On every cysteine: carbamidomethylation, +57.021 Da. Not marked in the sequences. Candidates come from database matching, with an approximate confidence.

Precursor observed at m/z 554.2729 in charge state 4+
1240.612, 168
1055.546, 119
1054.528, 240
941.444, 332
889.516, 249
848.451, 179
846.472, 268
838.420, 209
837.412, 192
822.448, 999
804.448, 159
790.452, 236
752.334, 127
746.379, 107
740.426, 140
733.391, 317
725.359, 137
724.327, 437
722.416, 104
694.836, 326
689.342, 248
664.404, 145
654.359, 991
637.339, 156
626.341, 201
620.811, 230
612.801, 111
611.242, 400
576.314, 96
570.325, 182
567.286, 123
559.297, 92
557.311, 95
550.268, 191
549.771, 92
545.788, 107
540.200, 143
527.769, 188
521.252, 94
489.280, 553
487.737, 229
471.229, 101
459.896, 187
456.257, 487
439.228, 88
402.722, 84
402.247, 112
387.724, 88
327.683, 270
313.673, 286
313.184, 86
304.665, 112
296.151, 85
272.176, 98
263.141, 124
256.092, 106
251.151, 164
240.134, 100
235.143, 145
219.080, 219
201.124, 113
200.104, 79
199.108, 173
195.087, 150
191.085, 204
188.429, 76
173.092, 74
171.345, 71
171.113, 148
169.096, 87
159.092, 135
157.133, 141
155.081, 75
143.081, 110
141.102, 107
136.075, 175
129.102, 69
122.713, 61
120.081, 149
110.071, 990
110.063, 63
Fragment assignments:
* 110.071 = imm H
* 159.092 = imm W
* 195.087 = b2+
* 304.665 = y5-H2O++
* 313.673 = y5++
* 402.247 = y3+
* 459.896 = y11+++
* 471.229 = y8++
* 487.737 = b9++
* 489.280 = y4+
* 527.769 = y9++
* 540.200 = b5+
* 549.771 = precursor-H2O++++
* 611.242 = b6+
* 620.811 = y10++
* 626.341 = y5+
* 689.342 = y11++
* 694.836 = b12++
* 724.327 = b7+
* 837.412 = b8+
* 941.444 = y8+
* 1054.528 = y9+
* 1240.612 = y10+
Best candidate: HGTDEAILHWIDAEHSLNR
Reliability: 0.99
Modified residues: none
Monoisotopic mass: 2213.0614 Da
Precursor mass error: +0.5 ppm
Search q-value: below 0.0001
From protein: OST3/OST6 family protein (TGME49_295090, A0A125YXC4)
Protein positions: 650-668
Organism: Toxoplasma gondii
Order not fixed by the main ion series: H1-G2, T3-E5, A13-E14, L17-R19
Likely also present: ASVAQLVAVPAPTPSPR/3 at m/z 554.32, with y4+ 456.257, b6+ 570.325, y6+ 654.359, y8+ 822.448

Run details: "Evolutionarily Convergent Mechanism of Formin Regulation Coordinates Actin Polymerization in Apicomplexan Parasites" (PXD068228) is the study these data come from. Taxon: Toxoplasma gondii ME49. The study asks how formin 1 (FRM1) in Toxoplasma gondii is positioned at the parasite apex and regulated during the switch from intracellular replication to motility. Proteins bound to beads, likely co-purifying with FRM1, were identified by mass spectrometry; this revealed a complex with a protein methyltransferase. Sample details: strain: ME49; extract: in-gel tryptic digest. The peptides come from proteins digested with trypsin. The measurements were made on Orbitrap Eclipse.